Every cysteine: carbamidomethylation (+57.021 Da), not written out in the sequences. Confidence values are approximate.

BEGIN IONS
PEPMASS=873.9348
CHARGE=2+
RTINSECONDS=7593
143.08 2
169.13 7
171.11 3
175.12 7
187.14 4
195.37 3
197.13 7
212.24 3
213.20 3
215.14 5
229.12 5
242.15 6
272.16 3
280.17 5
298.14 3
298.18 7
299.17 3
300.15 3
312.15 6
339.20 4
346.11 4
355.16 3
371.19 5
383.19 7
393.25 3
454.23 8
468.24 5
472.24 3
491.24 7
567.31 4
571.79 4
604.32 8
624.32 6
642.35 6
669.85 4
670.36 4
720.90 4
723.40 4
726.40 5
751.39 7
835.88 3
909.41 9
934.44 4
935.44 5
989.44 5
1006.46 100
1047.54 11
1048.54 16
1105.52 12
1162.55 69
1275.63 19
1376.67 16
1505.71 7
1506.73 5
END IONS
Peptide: unassigned

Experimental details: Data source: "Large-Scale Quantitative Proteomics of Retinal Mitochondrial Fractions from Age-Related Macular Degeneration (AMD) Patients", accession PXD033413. Species: Homo sapiens. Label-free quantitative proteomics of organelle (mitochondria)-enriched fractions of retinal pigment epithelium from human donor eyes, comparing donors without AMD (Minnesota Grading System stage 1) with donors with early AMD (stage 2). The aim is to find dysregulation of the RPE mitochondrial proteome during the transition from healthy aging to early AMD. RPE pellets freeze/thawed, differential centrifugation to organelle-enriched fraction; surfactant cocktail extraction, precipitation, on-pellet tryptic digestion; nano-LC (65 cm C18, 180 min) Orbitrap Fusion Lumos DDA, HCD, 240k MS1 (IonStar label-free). The sample: material: retinal pigment epithelium, organelle-enriched fraction; clinical group: early AMD (Minnesota Grading System stage 2). Digested with trypsin. MS/MS acquired on Orbitrap Fusion Lumos.